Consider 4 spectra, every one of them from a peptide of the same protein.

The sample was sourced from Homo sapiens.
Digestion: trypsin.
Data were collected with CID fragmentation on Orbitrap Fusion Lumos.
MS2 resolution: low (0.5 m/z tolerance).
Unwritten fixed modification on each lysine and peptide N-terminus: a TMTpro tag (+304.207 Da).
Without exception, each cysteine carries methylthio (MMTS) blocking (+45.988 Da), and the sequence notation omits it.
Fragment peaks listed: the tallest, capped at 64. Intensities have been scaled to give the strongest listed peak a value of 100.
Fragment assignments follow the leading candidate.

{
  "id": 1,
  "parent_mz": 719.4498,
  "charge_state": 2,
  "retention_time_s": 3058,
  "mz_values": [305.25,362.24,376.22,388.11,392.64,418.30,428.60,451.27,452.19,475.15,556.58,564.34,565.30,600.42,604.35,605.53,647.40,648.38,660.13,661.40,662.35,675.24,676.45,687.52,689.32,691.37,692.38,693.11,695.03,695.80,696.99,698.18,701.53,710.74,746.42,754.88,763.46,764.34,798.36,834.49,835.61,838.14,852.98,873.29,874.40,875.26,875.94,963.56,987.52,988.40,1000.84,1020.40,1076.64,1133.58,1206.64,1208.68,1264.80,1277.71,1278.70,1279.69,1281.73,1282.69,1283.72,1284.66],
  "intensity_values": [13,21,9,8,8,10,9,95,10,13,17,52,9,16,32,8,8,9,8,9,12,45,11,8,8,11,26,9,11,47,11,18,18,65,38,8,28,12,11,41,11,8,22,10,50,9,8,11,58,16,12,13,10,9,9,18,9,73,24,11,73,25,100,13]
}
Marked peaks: 451.27 [y1 +K], 564.34 [y2 +I], 692.38 [y3 +Q], 763.46 [y4 +A], 834.49 [y5 +A], 963.56 [y6 +E], 1076.64 [y7 +L], 362.24 [b1 +G], 475.15 [b2 +L], 604.35 [b3 +E], 675.24 [b4 +A], 746.42 [b5 +A], 874.40 [b6 +Q], 987.52 [b7 +I], 647.40 [a4], 710.74 [precursor-H2O 2+], 452.19 [y1 isotope], 565.30 [y2 isotope], 605.53 [b3 isotope], 764.34 [y4 isotope], 835.61 [y5 isotope], 875.26 [b6 isotope], 988.40 [b7 isotope]
Proposed sequence: GLEAAQIK - almost certain

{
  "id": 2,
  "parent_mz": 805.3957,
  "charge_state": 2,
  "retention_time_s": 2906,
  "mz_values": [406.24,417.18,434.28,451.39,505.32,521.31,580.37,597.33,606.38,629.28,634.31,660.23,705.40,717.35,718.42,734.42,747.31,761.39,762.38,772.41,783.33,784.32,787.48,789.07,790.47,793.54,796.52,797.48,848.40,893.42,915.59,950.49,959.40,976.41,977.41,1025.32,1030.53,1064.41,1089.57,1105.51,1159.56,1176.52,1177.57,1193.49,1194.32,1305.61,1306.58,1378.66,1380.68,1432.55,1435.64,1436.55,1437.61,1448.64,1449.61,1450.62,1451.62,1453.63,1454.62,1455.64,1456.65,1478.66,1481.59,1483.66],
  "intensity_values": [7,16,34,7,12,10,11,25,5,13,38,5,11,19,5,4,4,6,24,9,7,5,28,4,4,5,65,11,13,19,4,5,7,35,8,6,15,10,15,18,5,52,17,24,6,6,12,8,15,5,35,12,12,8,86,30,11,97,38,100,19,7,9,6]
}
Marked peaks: 417.18 [y3 +LER], 660.23 [y5 +NE], 717.35 [y6 +G], 848.40 [y7 +M], 976.41 [y8 +Q], 1105.51 [y9 +E], 1176.52 [y10 +A], 434.28 [b1 +E], 505.32 [b2 +A], 634.31 [b3 +E], 762.38 [b4 +Q], 893.42 [b5 +M], 950.49 [b6 +G], 1064.41 [b7 +N], 1193.49 [b8 +E], 1306.58 [b9 +L], 1435.64 [b10 +E], 959.40 [y8-NH3], 1159.56 [y10-NH3], 406.24 [a1], 606.38 [a3], 734.42 [a4], 796.52 [precursor-H2O 2+], 718.42 [y6 isotope], 977.41 [y8 isotope], 1177.57 [y10 isotope], 1194.32 [b8 isotope], 1436.55 [b10 isotope]
Proposed sequence: EAEQMGNELER - almost certain

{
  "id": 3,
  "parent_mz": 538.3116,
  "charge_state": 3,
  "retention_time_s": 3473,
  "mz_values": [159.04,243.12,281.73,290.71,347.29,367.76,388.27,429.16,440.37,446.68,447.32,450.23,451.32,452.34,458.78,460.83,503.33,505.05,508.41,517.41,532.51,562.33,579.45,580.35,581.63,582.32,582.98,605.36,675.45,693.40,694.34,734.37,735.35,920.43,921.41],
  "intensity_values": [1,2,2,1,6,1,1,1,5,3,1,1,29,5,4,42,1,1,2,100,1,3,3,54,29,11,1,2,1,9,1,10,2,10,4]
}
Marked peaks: 451.32 [y1 +K], 580.35 [y2 +E], 693.40 [y3 +L], 347.29 [y3 2+], 440.37 [y4 2+ +W], 605.36 [b3 +ATQ], 734.37 [b4 +E], 920.43 [b5 +W], 460.83 [b5 2+], 517.41 [b6 2+ +L], 581.63 [b7 2+ +E], 562.33 [y2-H2O], 159.04 [W immonium], 452.34 [y1 isotope], 694.34 [y3 isotope], 735.35 [b4 isotope], 921.41 [b5 isotope]
Proposed sequence: ATQEWLEK - almost certain

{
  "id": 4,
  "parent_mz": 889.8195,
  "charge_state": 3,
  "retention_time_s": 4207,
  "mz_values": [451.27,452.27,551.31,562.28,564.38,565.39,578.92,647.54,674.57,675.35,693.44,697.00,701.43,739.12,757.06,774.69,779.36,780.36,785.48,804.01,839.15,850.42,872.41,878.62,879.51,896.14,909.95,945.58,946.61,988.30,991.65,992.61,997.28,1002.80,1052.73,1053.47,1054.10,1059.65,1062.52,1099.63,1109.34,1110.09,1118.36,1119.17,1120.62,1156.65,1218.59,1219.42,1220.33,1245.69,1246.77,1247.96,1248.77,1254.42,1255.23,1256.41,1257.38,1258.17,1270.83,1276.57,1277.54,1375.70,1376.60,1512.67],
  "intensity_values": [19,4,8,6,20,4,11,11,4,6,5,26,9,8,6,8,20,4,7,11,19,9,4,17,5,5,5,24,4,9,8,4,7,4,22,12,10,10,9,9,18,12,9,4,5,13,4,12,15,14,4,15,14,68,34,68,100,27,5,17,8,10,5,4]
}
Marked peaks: 451.27 [y1 +K], 564.38 [y2 +L], 693.44 [y3 +E], 878.62 [y5 +GQ], 1120.62 [y7 +EL], 739.12 [y10 2+ +RAE], 997.28 [y15 2+], 1053.47 [y16 2+ +L], 1118.36 [y17 2+ +E], 562.28 [b2 +QE], 1062.52 [b7], 674.57 [b9 2+ +ER], 774.69 [b11 2+ +AE], 1052.73 [b16 2+], 839.15 [y12 2+ or b12 2+], 988.30 [b15 2+ or y15-H2O 2+], 991.65 [y6 or b6], 1109.34 [b17 2+ or y17-H2O 2+], 452.27 [y1 isotope], 565.39 [y2 isotope], 879.51 [y5 isotope]
Proposed sequence: QELTSQAERAEELGQELK - almost certain

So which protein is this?
Nuclear mitotic apparatus protein 1 (NUMA1, Q14980).